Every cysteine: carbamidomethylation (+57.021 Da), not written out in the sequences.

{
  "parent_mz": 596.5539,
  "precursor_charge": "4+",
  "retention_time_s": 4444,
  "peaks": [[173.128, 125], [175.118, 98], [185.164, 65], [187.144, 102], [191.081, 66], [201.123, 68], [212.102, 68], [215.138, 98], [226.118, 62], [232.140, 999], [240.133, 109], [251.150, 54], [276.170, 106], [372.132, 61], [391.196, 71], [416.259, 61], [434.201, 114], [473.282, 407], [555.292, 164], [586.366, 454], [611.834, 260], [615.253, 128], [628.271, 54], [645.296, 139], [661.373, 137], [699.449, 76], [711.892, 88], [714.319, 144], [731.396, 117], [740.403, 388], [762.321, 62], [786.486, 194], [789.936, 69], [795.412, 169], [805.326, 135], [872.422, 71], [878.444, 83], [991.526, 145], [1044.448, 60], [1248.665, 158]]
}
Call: [+43.0058]-FKDPNCVGTVLASRPHTLDGR
ID confidence: 0.99
Modifications: carbamylation on the N-terminus
Calculated mass: 2382.1863 Da
Precursor error: +0.1 ppm
Cleavages seen: 12 of 20
From protein: DAZ-associated protein 1 (DAZAP1, Q96EP5)
Taxon: Homo sapiens
Neutral mass: 2382.186 Da
Explained peaks:
int(TV-28)	173.128
y1	175.118
int(TL-28)	187.144
b1	191.081
int(TV)	201.123
int(PN)	212.102
int(TL)	215.138
y2	232.140
int(PNC)	372.132
b3	434.201
y10^2+	555.292
y11^2+	611.834
b5-17	628.271
b5	645.296
y12^2+	661.373
y13^2+	711.892
y14-18^2+	731.396
y14^2+	740.403
y15^2+	789.936
y7	795.412
b6	805.326
b9-18	1044.448

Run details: Biological source: Homo sapiens. Recorded for this sample: material: cultured cells; fraction: HILIC fraction 12. The digestion used trypsin. Peptides were fragmented with HCD.